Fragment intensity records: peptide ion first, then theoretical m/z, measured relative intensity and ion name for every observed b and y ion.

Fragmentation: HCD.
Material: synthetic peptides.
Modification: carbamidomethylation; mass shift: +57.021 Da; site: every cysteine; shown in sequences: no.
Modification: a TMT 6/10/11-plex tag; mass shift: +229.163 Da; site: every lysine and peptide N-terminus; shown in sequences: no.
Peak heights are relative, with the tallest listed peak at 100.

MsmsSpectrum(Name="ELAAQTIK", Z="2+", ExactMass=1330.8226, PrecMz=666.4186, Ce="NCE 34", peakList=[(359.213,100.00,"b1"),(376.276,98.00,"y1"),(472.297,75.98,"b2"),(489.360,35.01,"y2"),(543.334,81.98,"b3"),(590.407,56.01,"y3"),(614.371,54.98,"b4"),(718.466,40.99,"y4"),(742.430,49.00,"b5"),(789.503,58.98,"y5"),(843.477,56.01,"b6"),(860.540,62.01,"y6"),(956.561,32.01,"b7"),(973.624,56.01,"y7")])

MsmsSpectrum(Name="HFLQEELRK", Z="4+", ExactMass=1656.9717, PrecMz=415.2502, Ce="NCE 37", peakList=[(184.118,12.00,"b1 2+"),(257.652,5.00,"b2 2+"),(266.692,2.00,"y2 2+"),(323.234,25.00,"y3 2+"),(367.229,100.00,"b1"),(376.276,18.01,"y1"),(378.224,2.00,"b4 2+"),(387.755,8.00,"y4 2+"),(452.277,17.00,"y5 2+"),(514.298,38.99,"b2"),(516.306,45.00,"y6 2+"),(572.848,24.00,"y7 2+"),(627.382,7.00,"b3"),(646.382,5.00,"y8 2+"),(755.440,1.00,"b4")])

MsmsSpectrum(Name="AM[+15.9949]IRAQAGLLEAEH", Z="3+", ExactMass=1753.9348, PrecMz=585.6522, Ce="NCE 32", peakList=[(156.077,100.00,"y1"),(285.119,9.00,"y2"),(301.207,1.00,"b1"),(356.156,9.00,"y3"),(359.218,1.00,"b4 2+"),(485.199,2.00,"y4"),(494.284,1.00,"b7 2+"),(522.795,3.00,"b8 2+"),(579.337,16.00,"b9 2+"),(598.283,2.00,"y5"),(635.879,14.00,"b10 2+"),(700.400,34.01,"b11 2+"),(735.919,25.00,"b12 2+"),(800.440,42.99,"b13 2+")])

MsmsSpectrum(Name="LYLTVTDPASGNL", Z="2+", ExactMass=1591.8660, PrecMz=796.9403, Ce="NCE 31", peakList=[(132.102,2.00,"y1"),(246.145,12.00,"y2"),(303.166,3.00,"y3"),(343.254,8.00,"b1"),(390.198,7.00,"y4"),(506.318,12.00,"b2"),(558.288,27.00,"y6"),(619.402,18.99,"b3"),(673.315,2.00,"y7"),(720.449,28.00,"b4"),(819.518,27.00,"b5"),(920.565,23.00,"b6"),(1035.592,100.00,"b7"),(1132.645,3.00,"b8"),(1203.682,12.00,"b9"),(1290.714,3.00,"b10"),(1347.736,2.00,"b11")])

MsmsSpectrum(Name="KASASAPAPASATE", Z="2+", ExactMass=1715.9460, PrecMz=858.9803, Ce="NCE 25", peakList=[(148.060,1.00,"y1"),(249.108,6.00,"y2"),(407.177,2.00,"y4"),(536.332,2.00,"b7 2+"),(571.850,33.01,"b8 2+"),(575.267,66.99,"y6"),(587.428,2.00,"b1"),(620.377,5.00,"b9 2+"),(646.304,3.00,"y7"),(655.895,43.99,"b10 2+"),(658.465,2.00,"b2"),(699.411,56.01,"b11 2+"),(734.930,99.02,"b12 2+"),(743.357,34.01,"y8"),(785.454,100.00,"b13 2+"),(814.394,6.00,"y9"),(816.534,6.00,"b4"),(903.566,8.00,"b5"),(974.604,35.01,"b6"),(1142.693,52.00,"b8"),(1310.783,5.00,"b10"),(1468.852,2.00,"b12")])

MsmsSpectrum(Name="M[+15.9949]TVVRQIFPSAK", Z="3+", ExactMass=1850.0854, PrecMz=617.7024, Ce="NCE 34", peakList=[(316.202,22.00,"y4 2+"),(376.276,21.00,"y1"),(377.206,3.00,"b1"),(389.737,9.00,"y5 2+"),(416.749,13.00,"b5 2+"),(447.313,11.00,"y2"),(480.779,5.00,"b6 2+"),(534.345,16.00,"y3"),(537.321,9.00,"b7 2+"),(577.322,7.00,"b3"),(588.359,6.00,"y8 2+"),(610.855,15.00,"b8 2+"),(631.398,100.00,"y4"),(637.893,5.00,"y9 2+"),(676.390,7.00,"b4"),(687.427,85.99,"y10 2+"),(737.951,24.00,"y11 2+"),(778.466,24.00,"y5"),(891.550,5.00,"y6"),(1019.609,6.00,"y7"),(1475.824,2.00,"b11")])

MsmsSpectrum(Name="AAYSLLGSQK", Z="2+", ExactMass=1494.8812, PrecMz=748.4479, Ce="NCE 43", peakList=[(301.207,98.00,"b1"),(372.244,97.02,"b2"),(376.276,52.00,"y1"),(504.334,26.00,"y2"),(535.308,64.01,"b3"),(591.366,28.00,"y3"),(622.340,100.00,"b4"),(648.388,70.02,"y4"),(735.424,58.01,"b5"),(761.472,36.01,"y5"),(848.508,27.00,"b6"),(874.556,16.00,"y6"),(905.529,18.99,"b7"),(961.588,21.00,"y7"),(992.561,7.00,"b8"),(1124.651,12.00,"y8"),(1195.688,7.00,"y9")])

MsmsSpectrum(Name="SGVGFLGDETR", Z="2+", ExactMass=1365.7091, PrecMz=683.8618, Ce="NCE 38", peakList=[(175.119,50.00,"y1"),(276.167,100.00,"y2"),(317.202,18.99,"b1"),(374.224,26.00,"b2"),(405.209,60.99,"y3"),(473.292,20.00,"b3"),(520.236,3.00,"y4"),(530.314,28.00,"b4"),(577.258,6.00,"y5"),(677.382,33.01,"b5"),(690.342,5.00,"y6"),(790.466,9.00,"b6"),(837.410,2.00,"y7"),(847.488,5.00,"b7"),(894.432,8.00,"y8"),(962.514,21.00,"b8"),(993.500,2.00,"y9"),(1050.521,6.00,"y10"),(1091.557,6.00,"b9"),(1192.605,3.00,"b10")])